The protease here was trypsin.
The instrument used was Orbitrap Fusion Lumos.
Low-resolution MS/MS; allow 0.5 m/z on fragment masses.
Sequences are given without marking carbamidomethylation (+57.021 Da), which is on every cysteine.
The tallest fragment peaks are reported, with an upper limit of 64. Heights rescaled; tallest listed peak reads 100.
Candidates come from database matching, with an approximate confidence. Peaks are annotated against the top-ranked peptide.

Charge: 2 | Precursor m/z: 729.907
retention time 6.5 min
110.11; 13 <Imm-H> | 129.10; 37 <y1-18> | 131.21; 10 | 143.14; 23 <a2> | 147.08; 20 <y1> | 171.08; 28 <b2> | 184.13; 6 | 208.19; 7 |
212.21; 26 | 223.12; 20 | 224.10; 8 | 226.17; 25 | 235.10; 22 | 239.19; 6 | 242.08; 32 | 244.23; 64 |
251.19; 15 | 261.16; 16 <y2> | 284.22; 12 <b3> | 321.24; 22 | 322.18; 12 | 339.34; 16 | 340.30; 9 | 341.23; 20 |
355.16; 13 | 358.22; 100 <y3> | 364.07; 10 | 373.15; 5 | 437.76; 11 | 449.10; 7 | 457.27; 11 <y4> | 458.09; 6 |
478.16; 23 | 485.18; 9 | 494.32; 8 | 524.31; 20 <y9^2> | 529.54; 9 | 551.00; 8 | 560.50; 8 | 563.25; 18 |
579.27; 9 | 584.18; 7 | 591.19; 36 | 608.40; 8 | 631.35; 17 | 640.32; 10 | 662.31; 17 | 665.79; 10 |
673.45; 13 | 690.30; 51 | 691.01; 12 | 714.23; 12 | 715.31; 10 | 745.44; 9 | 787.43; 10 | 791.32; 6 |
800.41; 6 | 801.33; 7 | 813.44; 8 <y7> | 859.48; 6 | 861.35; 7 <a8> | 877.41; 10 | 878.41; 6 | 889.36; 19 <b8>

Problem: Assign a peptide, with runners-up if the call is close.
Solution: AVLQPHENIVPNK (99%)

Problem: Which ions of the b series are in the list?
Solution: b2, b3 and b8.